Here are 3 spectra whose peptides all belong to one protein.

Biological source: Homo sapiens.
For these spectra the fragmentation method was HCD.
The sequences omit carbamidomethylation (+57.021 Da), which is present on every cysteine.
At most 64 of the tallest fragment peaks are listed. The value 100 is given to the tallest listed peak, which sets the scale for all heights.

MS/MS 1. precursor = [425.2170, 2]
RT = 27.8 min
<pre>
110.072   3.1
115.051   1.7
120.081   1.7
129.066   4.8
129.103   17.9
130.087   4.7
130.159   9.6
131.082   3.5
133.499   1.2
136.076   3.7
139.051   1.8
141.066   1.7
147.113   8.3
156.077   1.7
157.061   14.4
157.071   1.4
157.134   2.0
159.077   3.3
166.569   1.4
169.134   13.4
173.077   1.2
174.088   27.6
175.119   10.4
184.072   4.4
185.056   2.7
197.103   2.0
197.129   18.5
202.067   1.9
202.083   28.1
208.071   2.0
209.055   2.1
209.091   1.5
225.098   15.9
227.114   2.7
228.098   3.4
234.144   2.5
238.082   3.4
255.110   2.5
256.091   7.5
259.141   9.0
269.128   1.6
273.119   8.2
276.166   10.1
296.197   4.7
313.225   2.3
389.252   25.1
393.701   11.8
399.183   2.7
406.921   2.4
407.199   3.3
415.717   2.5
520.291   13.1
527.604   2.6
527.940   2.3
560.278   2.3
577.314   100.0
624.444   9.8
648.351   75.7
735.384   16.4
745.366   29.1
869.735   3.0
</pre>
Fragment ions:
| m/z | ion |
|---|---|
| 175.119 | y_1 +R |
| 276.166 | y_2 +T |
| 389.252 | y_3 +I |
| 520.291 | y_4 +M |
| 577.314 | y_5 +G |
| 648.351 | y_6 +A |
| 735.384 | y_7 +S |
| 202.083 | b_2 +NS |
| 273.119 | b_3 +A |
| 259.141 | y_2-NH3 |
| 184.072 | b_2-H2O |
| 185.056 | b_2-NH3 |
| 255.110 | b_3-H2O |
| 256.091 | b_3-NH3 |
| 174.088 | a_2 |
| 129.066 | int AG |
| 131.082 | int SA-CO |
| 141.066 | int SA-H2O |
| 159.077 | int SA |
Leading candidate: NSAGMITR
Probability correct: 0.99
Not ruled out: -

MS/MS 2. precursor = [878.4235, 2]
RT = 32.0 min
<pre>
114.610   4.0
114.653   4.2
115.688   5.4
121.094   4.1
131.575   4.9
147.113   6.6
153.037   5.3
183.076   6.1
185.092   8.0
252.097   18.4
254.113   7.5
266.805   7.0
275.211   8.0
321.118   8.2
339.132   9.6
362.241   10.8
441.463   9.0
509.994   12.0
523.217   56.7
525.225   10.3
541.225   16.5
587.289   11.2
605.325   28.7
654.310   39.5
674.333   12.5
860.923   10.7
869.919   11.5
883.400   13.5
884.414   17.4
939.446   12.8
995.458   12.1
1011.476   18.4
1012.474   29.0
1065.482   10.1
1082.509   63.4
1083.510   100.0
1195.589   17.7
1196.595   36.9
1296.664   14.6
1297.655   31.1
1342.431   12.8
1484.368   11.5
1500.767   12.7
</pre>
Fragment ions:
| m/z | ion |
|---|---|
| 147.113 | y_1 +K |
| 275.211 | y_2 +K |
| 362.241 | y_3 +S |
| 605.325 | y_5 +NE |
| 883.400 | y_7 +YD |
| 1011.476 | y_8 +Q |
| 1082.509 | y_9 +A |
| 1195.589 | y_10 +L |
| 1296.664 | y_11 +T |
| 185.092 | b_2 +PS |
| 674.333 | b_7 |
| 1065.482 | y_9-NH3 |
| 254.113 | b_3-H2O |
| 869.919 | precursor-NH3(2+) |
Leading candidate: PSSSTTLAQYDNESKK
Probability correct: 0.99
Not ruled out: -

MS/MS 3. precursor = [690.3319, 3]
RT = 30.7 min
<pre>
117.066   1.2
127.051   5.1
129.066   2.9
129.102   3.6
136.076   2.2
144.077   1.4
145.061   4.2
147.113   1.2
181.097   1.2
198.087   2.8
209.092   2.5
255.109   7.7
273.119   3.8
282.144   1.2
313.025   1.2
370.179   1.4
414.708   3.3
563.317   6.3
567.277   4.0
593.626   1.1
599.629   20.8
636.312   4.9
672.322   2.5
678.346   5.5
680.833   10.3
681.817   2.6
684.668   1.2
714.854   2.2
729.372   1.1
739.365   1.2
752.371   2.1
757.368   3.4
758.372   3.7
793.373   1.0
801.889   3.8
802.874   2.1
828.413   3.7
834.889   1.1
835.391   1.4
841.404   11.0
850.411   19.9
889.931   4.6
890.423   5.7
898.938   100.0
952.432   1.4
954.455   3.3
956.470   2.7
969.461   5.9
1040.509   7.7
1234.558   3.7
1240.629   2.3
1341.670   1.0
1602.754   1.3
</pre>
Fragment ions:
| m/z | ion |
|---|---|
| 147.113 | y_1 +K |
| 563.317 | y_5 |
| 678.346 | y_6 +D |
| 841.404 | y_7 +Y |
| 969.461 | y_8 +Q |
| 1040.509 | y_9 +A |
| 1240.629 | y_11 +SL |
| 1341.670 | y_12 +T |
| 714.854 | y_13(2+) +S |
| 758.372 | y_14(2+) +S |
| 1602.754 | y_15 +S |
| 801.889 | y_15(2+) |
| 850.411 | y_16(2+) +P |
| 898.938 | y_17(2+) +P |
| 599.629 | y_17(3+) |
| 145.061 | b_2 +GS |
| 273.119 | b_3 +Q |
| 370.179 | b_4 +P |
| 129.102 | y_1-H2O |
| 952.432 | y_8-NH3 |
| 793.373 | y_15-NH3(2+) |
| 889.931 | y_17-H2O(2+) |
| 890.423 | y_17-NH3(2+) |
| 954.455 | y_18-NH3(2+) |
| 127.051 | b_2-H2O |
| 255.109 | b_3-H2O |
| 117.066 | a_2 |
| 684.668 | precursor-NH3(3+) |
| 282.144 | int PPS |
| 136.076 | immonium Y |
Leading candidate: GSQPPSSSTSLAQYDSNSKK
Probability correct: 0.99
Not ruled out: -

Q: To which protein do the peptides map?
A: Cytoplasmic tyrosine-protein kinase BMX (BMX, P51813).

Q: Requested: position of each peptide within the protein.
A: PSSSTTLAQYDNESKK (185-200), GSQPPSSSTSLAQYDSNSKK (203-222), NSAGMITR (380-387).

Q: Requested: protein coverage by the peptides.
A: Coverage: 44 of 675 residues, 7%.